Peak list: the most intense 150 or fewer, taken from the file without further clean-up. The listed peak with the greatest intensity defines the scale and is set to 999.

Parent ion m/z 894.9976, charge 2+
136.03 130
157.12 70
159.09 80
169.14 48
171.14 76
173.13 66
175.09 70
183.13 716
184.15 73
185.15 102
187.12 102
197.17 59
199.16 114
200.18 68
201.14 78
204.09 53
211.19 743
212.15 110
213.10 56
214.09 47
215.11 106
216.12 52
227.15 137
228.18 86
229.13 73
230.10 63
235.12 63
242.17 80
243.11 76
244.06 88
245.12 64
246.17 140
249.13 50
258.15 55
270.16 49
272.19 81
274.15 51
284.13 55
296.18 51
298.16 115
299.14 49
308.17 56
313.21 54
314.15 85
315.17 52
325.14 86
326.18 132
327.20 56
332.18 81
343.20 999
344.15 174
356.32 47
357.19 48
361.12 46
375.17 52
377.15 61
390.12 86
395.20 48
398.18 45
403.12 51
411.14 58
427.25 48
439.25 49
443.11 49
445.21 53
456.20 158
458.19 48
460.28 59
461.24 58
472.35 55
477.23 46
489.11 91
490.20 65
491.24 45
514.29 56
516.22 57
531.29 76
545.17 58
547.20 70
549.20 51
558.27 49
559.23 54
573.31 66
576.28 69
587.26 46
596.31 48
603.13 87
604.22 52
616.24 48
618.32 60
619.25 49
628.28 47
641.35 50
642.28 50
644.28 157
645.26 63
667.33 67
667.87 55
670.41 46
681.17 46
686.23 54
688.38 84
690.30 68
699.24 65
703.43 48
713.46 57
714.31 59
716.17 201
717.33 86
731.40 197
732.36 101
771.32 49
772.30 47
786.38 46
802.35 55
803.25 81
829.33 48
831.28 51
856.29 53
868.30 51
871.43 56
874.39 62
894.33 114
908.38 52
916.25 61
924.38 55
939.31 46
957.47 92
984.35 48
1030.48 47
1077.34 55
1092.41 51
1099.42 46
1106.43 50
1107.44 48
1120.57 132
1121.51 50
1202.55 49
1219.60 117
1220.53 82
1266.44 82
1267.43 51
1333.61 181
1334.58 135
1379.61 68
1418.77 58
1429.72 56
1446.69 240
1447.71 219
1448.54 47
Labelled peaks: 246.17: y2+ +IN, 343.20: y3+ +P, 456.20: y4+ +L, 242.17: b2+ +LK, 313.21: b3+ +A, 460.28: b4+ +F, 573.31: b5+ +L, 644.28: b6+ +A, 731.40: b7+ +S, 957.47: b9+ +PE, 1120.57: b10+ +Y, 1219.60: b11+ +V, 1333.61: b12+ +N, 1446.69: b13+ +L, 325.14: y3-H2O+, 296.18: b3-NH3+, 443.11: b4-NH3+, 713.46: b7-H2O+, 714.31: b7-NH3+, 1202.55: b11-NH3+, 1429.72: b13-NH3+, 703.43: a7+, 136.03: Imm-Y, 645.26: b6+ 13C, 732.36: b7+ 13C, 1121.51: b10+ 13C, 1220.53: b11+ 13C, 1334.58: b12+ 13C, 1447.71: b13+ 13C
First choice: LKAFLASPEYVNLPIN (confident, 99%)
Modified residues: none
Formula: C85H133N19O23
Backbone bonds with an ion: 12 of 15
Source protein: Glutathione S-transferase P (GSTP1, P09211)
Position in protein: 190-205
Species: Homo sapiens
Precursor neutral mass: 1787.981 Da
Cleavage: one end was not made by the enzyme
Residues whose order the peaks leave open: L1-K2, P8-E9, I15-N16

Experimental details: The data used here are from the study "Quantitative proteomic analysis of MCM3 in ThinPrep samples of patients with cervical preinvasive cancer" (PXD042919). Sampled organism(s): Homo sapiens. Conditions of this sample: material: cervical cytology cells (ThinPrep liquid-based sample); method: Orbitrap Fusion Lumos, DDA. The peptides result from digestion with trypsin. MS2 resolution: low (0.5 m/z tolerance).